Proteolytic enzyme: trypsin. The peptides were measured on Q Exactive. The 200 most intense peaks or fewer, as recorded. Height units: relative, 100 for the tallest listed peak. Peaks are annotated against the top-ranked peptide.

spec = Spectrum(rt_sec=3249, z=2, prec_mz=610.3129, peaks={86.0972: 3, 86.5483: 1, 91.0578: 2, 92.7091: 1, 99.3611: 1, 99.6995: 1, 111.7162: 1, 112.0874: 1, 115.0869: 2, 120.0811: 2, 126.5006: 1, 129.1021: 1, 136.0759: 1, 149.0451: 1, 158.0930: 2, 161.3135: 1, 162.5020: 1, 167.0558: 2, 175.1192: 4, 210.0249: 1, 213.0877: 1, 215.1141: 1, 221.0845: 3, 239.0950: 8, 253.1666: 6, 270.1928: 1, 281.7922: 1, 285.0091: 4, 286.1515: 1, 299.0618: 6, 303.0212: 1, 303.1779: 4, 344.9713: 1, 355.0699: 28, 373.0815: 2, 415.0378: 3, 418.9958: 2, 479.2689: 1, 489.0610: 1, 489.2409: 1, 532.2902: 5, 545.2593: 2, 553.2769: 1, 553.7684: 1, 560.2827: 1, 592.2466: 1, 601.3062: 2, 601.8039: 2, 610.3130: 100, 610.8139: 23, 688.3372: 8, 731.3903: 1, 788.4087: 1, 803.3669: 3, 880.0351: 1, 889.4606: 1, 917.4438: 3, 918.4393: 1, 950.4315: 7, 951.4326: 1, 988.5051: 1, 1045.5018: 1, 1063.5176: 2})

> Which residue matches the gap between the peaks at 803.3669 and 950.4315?
Taking the difference yields 147.0646, in agreement with phenylalanine (F), residue mass 147.0684.

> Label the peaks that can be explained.
175.12 [y1] | 303.18 [y3] | 489.24 [y5] | 560.28 [y6] | 688.34 [y8] | 803.37 [y9] | 950.43 [y10] | 553.77 [y11++] | 270.19 [b2] | 532.29 [b4] | 731.39 [b7] | 788.41 [b8] | 917.44 [b9] | 988.51 [b10] | 1045.50 [b11] | 158.09 [y1-NH3] | 215.11 [y2-NH3] | 286.15 [y3-NH3] | 545.26 [y11-NH3++] | 253.17 [b2-NH3] | 601.31 [p-H2O++] | 610.31 [p++] | 86.10 [Imm-L/I] | 112.09 [Imm-R-NH3] | 120.08 [Imm-F] | 601.80 [p-H2O++ 13C] | 610.81 [p++ 13C] | 918.44 [b9 13C] | 951.43 [y10 13C]

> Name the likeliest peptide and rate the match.
1. LRFDGAAGEAGR 99%

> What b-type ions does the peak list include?
b2, b4, b7, b8, b9, b10 and b11.